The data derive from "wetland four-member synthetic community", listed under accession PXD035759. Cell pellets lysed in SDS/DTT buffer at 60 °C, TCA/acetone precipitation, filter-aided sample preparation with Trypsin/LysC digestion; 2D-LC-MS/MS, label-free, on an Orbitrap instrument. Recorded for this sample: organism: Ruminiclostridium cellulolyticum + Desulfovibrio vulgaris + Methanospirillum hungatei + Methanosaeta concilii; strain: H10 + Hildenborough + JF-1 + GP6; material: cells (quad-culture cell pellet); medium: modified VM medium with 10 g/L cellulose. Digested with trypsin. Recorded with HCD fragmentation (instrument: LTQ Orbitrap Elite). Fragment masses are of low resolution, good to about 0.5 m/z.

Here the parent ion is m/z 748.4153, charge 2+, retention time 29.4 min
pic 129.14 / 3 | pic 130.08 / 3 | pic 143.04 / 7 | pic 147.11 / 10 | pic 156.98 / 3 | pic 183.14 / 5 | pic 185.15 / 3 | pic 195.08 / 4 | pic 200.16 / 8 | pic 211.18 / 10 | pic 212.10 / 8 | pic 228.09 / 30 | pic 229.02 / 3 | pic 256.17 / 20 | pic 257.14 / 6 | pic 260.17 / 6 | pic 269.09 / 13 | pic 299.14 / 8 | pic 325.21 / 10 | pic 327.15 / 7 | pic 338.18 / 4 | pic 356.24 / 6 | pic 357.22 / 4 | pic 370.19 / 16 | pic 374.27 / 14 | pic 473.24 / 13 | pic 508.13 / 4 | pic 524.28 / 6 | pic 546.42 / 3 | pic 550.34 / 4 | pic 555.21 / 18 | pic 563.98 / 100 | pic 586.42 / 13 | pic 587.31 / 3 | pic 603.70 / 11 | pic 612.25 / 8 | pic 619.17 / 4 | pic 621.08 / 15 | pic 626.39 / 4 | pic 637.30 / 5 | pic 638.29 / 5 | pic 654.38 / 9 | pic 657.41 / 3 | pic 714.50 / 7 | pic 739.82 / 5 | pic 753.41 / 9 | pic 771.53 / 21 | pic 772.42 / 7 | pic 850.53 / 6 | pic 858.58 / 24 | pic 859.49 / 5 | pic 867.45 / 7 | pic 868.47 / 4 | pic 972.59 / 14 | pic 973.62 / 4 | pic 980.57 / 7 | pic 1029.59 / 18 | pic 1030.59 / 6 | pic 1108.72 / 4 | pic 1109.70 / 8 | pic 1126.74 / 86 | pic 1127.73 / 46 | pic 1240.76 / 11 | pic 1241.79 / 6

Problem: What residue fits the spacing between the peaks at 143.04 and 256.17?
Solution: The spacing comes out at 113.13. That corresponds to leucine or isoleucine (L/I), residue mass 113.08.

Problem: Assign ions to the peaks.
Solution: y1 +K = 147.11; y2 +I = 260.17; y3 +N = 374.27; y4 +V = 473.24; y5 +L = 586.42; y6 +A = 657.41; y7 +G = 714.50; y8 +G = 771.53; y9 +S = 858.58; y10 +N = 972.59; y11 +G = 1029.59; y12 +P = 1126.74; y12(2+) = 563.98; y13 +N = 1240.76; y13(2+) = 621.08; b2 +AA = 143.04; b3 +I = 256.17; b4 +N = 370.19; b6 +PG = 524.28; b7 +N = 638.29; y1-H2O = 129.14; y1-NH3 = 130.08; y3-H2O = 356.24; y12-H2O = 1108.72; y12-NH3 = 1109.70; a3 = 228.09; y5 M+1 = 587.31; y8 M+1 = 772.42; y9 M+1 = 859.49; y10 M+1 = 973.62; y11 M+1 = 1030.59; y12 M+1 = 1127.73; y13 M+1 = 1241.79

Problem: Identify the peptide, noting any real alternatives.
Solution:
#1 AAINPGNSGGALVNIK (prob. 0.99)

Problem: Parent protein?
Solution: Peptidase S1 and S6 chymotrypsin/Hap (Ccel_1890, B8I395, Ruminiclostridium cellulolyticum), residues 368 to 383.

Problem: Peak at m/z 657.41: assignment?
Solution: The ion at m/z 657.41 is y6, corresponding to the last 6 residues (ALVNIK), charge 1+.